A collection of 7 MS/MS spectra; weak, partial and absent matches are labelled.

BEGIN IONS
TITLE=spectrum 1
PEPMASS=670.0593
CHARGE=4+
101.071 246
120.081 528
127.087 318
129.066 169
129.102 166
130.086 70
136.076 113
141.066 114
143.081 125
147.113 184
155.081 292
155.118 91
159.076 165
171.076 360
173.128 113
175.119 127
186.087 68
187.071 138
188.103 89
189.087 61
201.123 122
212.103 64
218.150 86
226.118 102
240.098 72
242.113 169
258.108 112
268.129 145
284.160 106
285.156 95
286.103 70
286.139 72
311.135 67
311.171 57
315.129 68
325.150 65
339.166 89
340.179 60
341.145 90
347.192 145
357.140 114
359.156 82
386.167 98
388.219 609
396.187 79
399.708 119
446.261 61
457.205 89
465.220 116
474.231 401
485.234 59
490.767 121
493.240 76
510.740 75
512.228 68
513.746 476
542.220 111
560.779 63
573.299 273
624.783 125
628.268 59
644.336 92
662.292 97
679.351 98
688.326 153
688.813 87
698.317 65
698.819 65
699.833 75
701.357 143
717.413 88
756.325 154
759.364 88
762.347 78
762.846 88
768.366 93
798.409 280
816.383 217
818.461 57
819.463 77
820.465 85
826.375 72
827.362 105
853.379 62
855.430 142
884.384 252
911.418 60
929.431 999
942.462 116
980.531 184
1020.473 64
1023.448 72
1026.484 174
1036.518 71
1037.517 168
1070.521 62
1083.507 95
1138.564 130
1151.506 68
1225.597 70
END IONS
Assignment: GAP[+15.9949]GDRGEAGPP[+15.9949]GPAGFAGPP[+15.9949]GADGQP[+15.9949]GAK
Assignment confidence: 0.70
Marked peaks: a2 = 101.07, immonium F = 120.08, int. GP-CO = 127.09, b2 = 129.07, y1-H2O = 129.10, y1-NH3 = 130.09, int. P[+15.9949]G-CO = 143.08, y1 = 147.11, int. GP = 155.08, int. GE-CO = 159.08, int. P[+15.9949]G = 171.08, int. GQ = 186.09, int. GE = 187.07, y2-NH3 = 201.12, y2 = 218.15, int. AGP = 226.12, int. GEA-H2O = 240.10, b3 = 242.11, int. GEA = 258.11, int. GPP[+15.9949] = 268.13, int. P[+15.9949]GD = 286.10, int. GEAG = 315.13, int. GPP[+15.9949]G = 325.15, int. AGPP[+15.9949] = 339.17, int. AP[+15.9949]GD = 357.14, y4 = 388.22, int. P[+15.9949]GPAG = 396.19, y10²⁺ = 465.22, int. PP[+15.9949]GPAG = 493.24, y11²⁺ = 513.75, int. P[+15.9949]GADGQ = 542.22, y6 = 573.30, b14²⁺ = 624.78, int. P[+15.9949]GDRGE = 628.27, y7 = 688.33, b16²⁺ = 688.81, b8 = 756.33, y8 = 759.36, b17²⁺ = 762.35, b17²⁺ M+1 = 762.85, y9 = 816.38, b19²⁺ = 826.38, b9 = 827.36, b10 = 884.38, y10-H2O = 911.42, y10 = 929.43, y11 = 1026.48, y12 = 1083.51, b13 = 1151.51

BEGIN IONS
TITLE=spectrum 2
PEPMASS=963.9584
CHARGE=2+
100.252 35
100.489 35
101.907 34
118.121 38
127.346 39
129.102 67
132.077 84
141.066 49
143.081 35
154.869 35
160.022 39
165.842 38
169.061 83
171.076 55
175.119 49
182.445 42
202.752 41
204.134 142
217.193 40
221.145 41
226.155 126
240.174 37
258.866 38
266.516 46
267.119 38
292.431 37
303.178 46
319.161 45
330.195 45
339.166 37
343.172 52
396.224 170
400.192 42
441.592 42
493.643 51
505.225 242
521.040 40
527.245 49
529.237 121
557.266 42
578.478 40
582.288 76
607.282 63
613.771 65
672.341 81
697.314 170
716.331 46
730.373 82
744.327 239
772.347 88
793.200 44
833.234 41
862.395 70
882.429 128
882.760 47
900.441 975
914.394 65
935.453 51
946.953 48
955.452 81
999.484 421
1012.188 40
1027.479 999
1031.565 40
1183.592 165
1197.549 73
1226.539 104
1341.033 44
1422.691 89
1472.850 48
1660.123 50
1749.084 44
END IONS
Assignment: GERGEAGSP[+15.9949]GIP[+15.9949]GPKGEDGK
Assignment confidence: 0.75
Marked peaks: y1-H2O = 129.10, int. P[+15.9949]G-CO = 143.08, b2-H2O = 169.06, int. P[+15.9949]G = 171.08, y2 = 204.13, int. PK = 226.16, y3 = 319.16, b3 = 343.17, int. P[+15.9949]GPK = 396.22, b4 = 400.19, y5 = 505.23, int. PKGED = 527.25, b5 = 529.24, int. P[+15.9949]GPKGE = 582.29, a8 = 716.33, y7 = 730.37, b8 = 744.33, b18²⁺ = 862.40, y9-H2O = 882.43, y9 = 900.44, b10 = 914.39, y19²⁺ = 935.45, prec-NH3²⁺ = 955.45, a11 = 999.48, b11 = 1027.48, y12 = 1183.59, b13 = 1197.55, b15 = 1422.69

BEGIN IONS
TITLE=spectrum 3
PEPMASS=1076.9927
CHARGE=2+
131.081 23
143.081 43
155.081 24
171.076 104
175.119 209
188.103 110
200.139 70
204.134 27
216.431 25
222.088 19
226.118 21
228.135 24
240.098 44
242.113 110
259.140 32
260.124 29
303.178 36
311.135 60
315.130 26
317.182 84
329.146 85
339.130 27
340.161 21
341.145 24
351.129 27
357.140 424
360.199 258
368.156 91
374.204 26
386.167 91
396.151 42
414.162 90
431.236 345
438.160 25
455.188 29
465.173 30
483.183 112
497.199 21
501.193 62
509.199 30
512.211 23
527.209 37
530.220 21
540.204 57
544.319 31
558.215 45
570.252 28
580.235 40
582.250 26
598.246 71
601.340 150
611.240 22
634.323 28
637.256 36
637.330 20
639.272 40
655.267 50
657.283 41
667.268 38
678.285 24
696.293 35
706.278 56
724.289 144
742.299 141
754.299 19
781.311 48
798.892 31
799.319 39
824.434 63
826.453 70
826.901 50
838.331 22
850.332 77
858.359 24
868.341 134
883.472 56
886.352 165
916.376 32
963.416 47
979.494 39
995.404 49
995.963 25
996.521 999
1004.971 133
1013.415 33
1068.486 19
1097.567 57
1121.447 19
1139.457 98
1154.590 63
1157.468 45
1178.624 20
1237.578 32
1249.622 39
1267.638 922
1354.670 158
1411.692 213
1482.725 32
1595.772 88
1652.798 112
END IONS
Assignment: GSP[+15.9949]GADGP[+15.9949]AGSP[+15.9949]GTP[+15.9949]GPQGIAGQR
Assignment confidence: 0.75
Marked peaks: int. P[+15.9949]G-CO = 143.08, int. GP = 155.08, int. P[+15.9949]G = 171.08, y1 = 175.12, int. PQ = 226.12, b3-H2O = 240.10, int. P[+15.9949]GA = 242.11, y2 = 303.18, b4 = 315.13, int. SP[+15.9949]GA = 329.15, int. GPQG = 340.16, int. P[+15.9949]GAD = 357.14, y3 = 360.20, b5-H2O = 368.16, b5 = 386.17, int. P[+15.9949]GADG = 414.16, y4 = 431.24, b6-H2O = 483.18, b6 = 501.19, int. P[+15.9949]GADGP[+15.9949] = 527.21, a7 = 530.22, b7-H2O = 540.20, y5 = 544.32, b7 = 558.22, y6 = 601.34, y13²⁺ = 634.32, b9-H2O = 724.29, b9 = 742.30, b10-H2O = 781.31, b10 = 799.32, y8 = 826.45, y18²⁺ = 826.90, a11 = 858.36, b11-H2O = 868.34, y9 = 883.47, b11 = 886.35, y10-NH3 = 979.49, y22-H2O²⁺ = 995.96, y10 = 996.52, y22²⁺ = 1004.97, prec-NH3²⁺ = 1068.49, y11 = 1097.57, b14-H2O = 1139.46, y12 = 1154.59, b14 = 1157.47, y13-H2O = 1249.62, y13 = 1267.64, y14 = 1354.67, y15 = 1411.69, y16 = 1482.73, y17 = 1595.77, y18 = 1652.80

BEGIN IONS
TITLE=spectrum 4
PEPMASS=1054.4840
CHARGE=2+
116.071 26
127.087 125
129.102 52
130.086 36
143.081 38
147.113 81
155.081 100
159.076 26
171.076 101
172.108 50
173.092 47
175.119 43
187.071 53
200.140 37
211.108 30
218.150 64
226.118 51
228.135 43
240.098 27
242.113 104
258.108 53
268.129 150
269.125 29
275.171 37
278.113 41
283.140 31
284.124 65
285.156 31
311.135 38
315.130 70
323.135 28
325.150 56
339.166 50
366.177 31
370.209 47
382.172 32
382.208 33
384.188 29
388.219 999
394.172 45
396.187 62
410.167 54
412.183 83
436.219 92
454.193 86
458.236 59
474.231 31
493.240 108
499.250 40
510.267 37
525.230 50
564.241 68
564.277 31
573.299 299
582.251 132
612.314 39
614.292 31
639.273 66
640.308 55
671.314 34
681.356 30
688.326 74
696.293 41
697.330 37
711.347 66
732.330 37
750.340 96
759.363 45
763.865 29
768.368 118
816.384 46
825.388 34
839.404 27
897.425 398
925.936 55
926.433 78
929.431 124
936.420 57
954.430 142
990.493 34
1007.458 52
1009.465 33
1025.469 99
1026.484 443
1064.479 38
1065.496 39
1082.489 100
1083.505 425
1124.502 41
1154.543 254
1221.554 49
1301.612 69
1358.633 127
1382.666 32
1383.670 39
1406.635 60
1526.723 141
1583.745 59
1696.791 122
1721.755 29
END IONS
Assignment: GEAGPP[+15.9949]GPAGFAGPP[+15.9949]GADGQP[+15.9949]GAK
Assignment confidence: 0.90
Modified residues: oxidation on P6, oxidation on P15 and oxidation on P21 | Formula: C90H134N26O33 | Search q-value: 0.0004 | Species: Mus musculus
Marked peaks: int. GP-CO = 127.09, y1-H2O = 129.10, y1-NH3 = 130.09, int. P[+15.9949]G-CO = 143.08, y1 = 147.11, int. GP = 155.08, a2 = 159.08, int. P[+15.9949]G = 171.08, b2 = 187.07, y2-H2O = 200.14, int. PP[+15.9949] = 211.11, y2 = 218.15, int. AGP = 226.12, b3-H2O = 240.10, int. QP[+15.9949] = 242.11, b3 = 258.11, int. GPP[+15.9949] = 268.13, y3 = 275.17, int. GPAG = 283.14, b4 = 315.13, int. GPP[+15.9949]G = 325.15, int. AGPP[+15.9949] = 339.17, y4-H2O = 370.21, a5 = 384.19, y4 = 388.22, b5-H2O = 394.17, int. P[+15.9949]GPAG = 396.19, b5 = 412.18, int. PP[+15.9949]GPA = 436.22, int. PP[+15.9949]GAD = 454.19, int. PP[+15.9949]GPAG = 493.24, y5-NH3 = 499.25, b6 = 525.23, b7-H2O = 564.24, y6 = 573.30, b7 = 582.25, y7 = 688.33, b9-H2O = 732.33, b9 = 750.34, y8 = 759.36, y17²⁺ = 763.87, y9 = 816.38, y20²⁺ = 897.43, y21²⁺ = 925.94, a11 = 926.43, y10 = 929.43, b11-H2O = 936.42, b11 = 954.43, b12-H2O = 1007.46, y11-NH3 = 1009.47, b12 = 1025.47, y11 = 1026.48, b13-H2O = 1064.48, y12-H2O = 1065.50, b13 = 1082.49, y12 = 1083.51, y13 = 1154.54, y14 = 1301.61, y15 = 1358.63, y17 = 1526.72, y18 = 1583.75, y19 = 1696.79

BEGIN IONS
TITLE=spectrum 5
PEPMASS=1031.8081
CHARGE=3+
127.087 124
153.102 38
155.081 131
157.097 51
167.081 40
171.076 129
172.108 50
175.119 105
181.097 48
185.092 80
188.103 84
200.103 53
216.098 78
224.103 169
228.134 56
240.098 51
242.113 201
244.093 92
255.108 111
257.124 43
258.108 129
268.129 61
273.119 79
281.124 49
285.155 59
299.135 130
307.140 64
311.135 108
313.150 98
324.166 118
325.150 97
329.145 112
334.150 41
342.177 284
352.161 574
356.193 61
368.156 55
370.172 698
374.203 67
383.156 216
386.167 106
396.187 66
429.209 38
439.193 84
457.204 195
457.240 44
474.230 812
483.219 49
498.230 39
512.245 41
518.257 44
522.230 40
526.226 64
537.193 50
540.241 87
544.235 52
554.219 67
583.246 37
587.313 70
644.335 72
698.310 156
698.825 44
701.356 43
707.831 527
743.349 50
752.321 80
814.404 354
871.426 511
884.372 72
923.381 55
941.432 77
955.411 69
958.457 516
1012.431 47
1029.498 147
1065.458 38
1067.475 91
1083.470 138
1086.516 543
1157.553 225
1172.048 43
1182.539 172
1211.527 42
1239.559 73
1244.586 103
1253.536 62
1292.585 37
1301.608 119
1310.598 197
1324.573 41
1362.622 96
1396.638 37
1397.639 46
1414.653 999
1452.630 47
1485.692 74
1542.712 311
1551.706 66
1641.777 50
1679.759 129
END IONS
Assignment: GPSGAP[+15.9949]GP[+15.9949]DGNKGEAGAVGAP[+15.9949]GSAGASGP[+15.9949]GGLP[+15.9949]GER
Assignment confidence: 0.70
Marked peaks: a2 = 127.09, b2 = 155.08, int. VG = 157.10, int. PS-H2O = 167.08, int. P[+15.9949]G = 171.08, y1 = 175.12, y3²⁺ = 181.10, int. PS = 185.09, int. AGA = 200.10, int. SGA = 216.10, b3-H2O = 224.10, int. GAV = 228.13, int. GEA-H2O = 240.10, b3 = 242.11, int. GEA = 258.11, int. GSAG = 273.12, b4-H2O = 281.12, y5-H2O²⁺ = 285.16, b4 = 299.14, int. PSGA = 313.15, int. SGAP[+15.9949] = 329.15, y7-H2O²⁺ = 342.18, b5-H2O = 352.16, b5 = 370.17, int. P[+15.9949]GSAG = 386.17, int. NKGE = 429.21, y4-NH3 = 457.20, y4 = 474.23, b6 = 483.22, a7 = 512.25, b7-H2O = 522.23, b7 = 540.24, y5 = 587.31, y6 = 644.34, y16-H2O²⁺ = 698.83, y7 = 701.36, y16²⁺ = 707.83, y17²⁺ = 743.35, y8 = 814.40, y9 = 871.43, y10-NH3 = 941.43, y10 = 958.46, y11 = 1029.50, b12 = 1067.48, y12 = 1086.52, y13 = 1157.55, y14 = 1244.59, b14 = 1253.54, y15 = 1301.61, b32²⁺ = 1310.60, b15 = 1324.57, y31²⁺ = 1362.62, y16-H2O = 1396.64, y16-NH3 = 1397.64, y16 = 1414.65, b17 = 1452.63, y17 = 1485.69, y18 = 1542.71, b18 = 1551.71, y19 = 1641.78, b20 = 1679.76

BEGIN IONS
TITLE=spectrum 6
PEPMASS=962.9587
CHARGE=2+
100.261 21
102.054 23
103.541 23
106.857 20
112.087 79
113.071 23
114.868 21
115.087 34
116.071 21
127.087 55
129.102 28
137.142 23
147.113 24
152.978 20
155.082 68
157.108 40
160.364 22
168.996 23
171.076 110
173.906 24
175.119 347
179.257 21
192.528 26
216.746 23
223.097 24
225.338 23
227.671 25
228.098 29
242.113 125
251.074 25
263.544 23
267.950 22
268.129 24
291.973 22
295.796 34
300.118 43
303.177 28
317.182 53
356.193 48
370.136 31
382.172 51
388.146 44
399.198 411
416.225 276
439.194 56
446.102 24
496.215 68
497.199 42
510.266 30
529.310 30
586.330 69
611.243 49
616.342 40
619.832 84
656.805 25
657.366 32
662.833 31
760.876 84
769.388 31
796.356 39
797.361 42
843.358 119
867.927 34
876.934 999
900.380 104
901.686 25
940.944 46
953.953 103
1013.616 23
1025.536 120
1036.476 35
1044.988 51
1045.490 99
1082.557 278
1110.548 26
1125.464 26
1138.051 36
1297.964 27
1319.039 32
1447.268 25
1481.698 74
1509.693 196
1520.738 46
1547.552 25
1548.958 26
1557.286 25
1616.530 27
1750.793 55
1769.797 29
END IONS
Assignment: GDSGAP[+15.9949]GERGPP[+15.9949]GTAGIP[+15.9949]GAR
Assignment confidence: 0.70
Marked peaks: immonium E = 102.05, immonium R-NH3 = 112.09, int. GP-CO = 127.09, int. GP = 155.08, y1-H2O = 157.11, int. P[+15.9949]G = 171.08, y1 = 175.12, int. GAP[+15.9949] = 242.11, int. GPP[+15.9949] = 268.13, int. P[+15.9949]GE = 300.12, y3 = 303.18, b5-H2O = 370.14, b5 = 388.15, y4-NH3 = 399.20, y4 = 416.23, y5 = 529.31, y6 = 586.33, y13²⁺ = 619.83, y7 = 657.37, y16-NH3²⁺ = 760.88, y16²⁺ = 769.39, b9 = 843.36, y19-H2O²⁺ = 867.93, y19²⁺ = 876.93, b10 = 900.38, prec-H2O²⁺ = 953.95, y11 = 1025.54, y12 = 1082.56, a17 = 1481.70, b17 = 1509.69, y16-NH3 = 1520.74, b20 = 1750.79

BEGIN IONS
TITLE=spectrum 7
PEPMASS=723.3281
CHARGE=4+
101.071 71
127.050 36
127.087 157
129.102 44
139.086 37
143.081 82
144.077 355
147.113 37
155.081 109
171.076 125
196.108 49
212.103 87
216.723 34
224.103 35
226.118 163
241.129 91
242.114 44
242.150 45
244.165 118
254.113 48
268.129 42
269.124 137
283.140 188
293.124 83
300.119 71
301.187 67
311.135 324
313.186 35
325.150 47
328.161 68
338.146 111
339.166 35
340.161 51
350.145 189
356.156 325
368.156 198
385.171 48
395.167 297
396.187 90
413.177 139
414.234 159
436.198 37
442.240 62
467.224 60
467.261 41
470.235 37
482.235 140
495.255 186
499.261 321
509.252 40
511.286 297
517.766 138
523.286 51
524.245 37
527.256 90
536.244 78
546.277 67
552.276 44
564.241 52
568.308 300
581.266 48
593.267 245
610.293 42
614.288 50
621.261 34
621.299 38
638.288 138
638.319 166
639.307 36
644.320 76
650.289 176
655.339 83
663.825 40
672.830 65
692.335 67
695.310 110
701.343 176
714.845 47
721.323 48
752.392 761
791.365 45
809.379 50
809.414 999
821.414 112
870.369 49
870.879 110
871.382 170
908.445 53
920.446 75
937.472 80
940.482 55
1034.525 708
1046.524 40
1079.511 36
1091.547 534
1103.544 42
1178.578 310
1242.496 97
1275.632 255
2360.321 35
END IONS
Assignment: GPP[+15.9949]GAVGSP[+15.9949]GVNGAP[+15.9949]GEAGRDGNP[+15.9949]GSDGPP[+15.9949]GR
Assignment confidence: 0.35
Marked peaks: a2 = 127.09, b2 = 155.08, b3 = 268.13, b4 = 325.15, y3-NH3 = 328.16, b5 = 396.19, y9²⁺ = 436.20, y4 = 442.24, a6 = 467.26, y5-NH3 = 482.24, b6 = 495.26, y5 = 499.26, b7 = 552.28, y6 = 614.29, b8-H2O = 621.30, b8 = 639.31, y15²⁺ = 721.32, b10-H2O = 791.37, b10 = 809.38, y18²⁺ = 870.88, y9 = 871.38, b11 = 908.45, b13 = 1079.51

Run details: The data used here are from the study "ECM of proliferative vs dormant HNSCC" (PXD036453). Species in the dataset: Homo sapiens and Mus musculus. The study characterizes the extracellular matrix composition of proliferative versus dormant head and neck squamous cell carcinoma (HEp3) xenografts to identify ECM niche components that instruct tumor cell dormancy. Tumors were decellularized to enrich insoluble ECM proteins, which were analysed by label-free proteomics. The sample: strain: HEp3; material: tumor xenograft; health: head and neck squamous cell carcinoma; tumor state: proliferative; extract: decellularized ECM-enriched insoluble fraction. Digestion was done with trypsin. What were the spectra measured on? LTQ Orbitrap Velos.